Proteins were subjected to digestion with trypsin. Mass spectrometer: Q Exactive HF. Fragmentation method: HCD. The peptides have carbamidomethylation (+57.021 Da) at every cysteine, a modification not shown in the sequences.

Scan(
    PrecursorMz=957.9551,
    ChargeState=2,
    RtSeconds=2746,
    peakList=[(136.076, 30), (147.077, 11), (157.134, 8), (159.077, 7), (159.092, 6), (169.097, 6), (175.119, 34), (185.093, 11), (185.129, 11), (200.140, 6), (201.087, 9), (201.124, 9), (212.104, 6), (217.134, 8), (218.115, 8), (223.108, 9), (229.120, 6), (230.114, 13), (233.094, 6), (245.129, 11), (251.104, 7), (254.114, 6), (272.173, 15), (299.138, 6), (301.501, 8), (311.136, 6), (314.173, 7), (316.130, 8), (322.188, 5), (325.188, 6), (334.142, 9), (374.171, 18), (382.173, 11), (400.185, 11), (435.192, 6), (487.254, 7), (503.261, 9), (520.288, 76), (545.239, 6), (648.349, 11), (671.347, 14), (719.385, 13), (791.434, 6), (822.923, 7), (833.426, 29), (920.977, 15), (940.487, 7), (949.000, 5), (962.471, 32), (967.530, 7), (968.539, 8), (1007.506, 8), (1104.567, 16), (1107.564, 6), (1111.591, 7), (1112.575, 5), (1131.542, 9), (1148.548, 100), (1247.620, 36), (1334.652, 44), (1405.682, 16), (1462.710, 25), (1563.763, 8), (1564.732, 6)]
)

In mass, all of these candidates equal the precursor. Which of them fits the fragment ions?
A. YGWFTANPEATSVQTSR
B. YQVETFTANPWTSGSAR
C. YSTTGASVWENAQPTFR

Pick C, YSTTGASVWENAQPTFR.

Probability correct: 0.99
Ion assignments: 136.076 (imm(Y)) | 159.077 (int. TG) | 159.092 (imm(W)) | 175.119 (y1) | 212.104 (int. TGA-18) | 223.108 (a2) | 230.114 (int. TGA) | 233.094 (b2-18) | 251.104 (b2) | 316.130 (int. WE) | 322.188 (y2) | 334.142 (b3-18) | 435.192 (b4-18) | 503.261 (y4-17) | 520.288 (y4) | 648.349 (y5) | 719.385 (y6) | 833.426 (y7) | 962.471 (y8) | 1148.548 (y9) | 1247.620 (y10) | 1334.652 (y11) | 1405.682 (y12) | 1462.710 (y13) | 1563.763 (y14)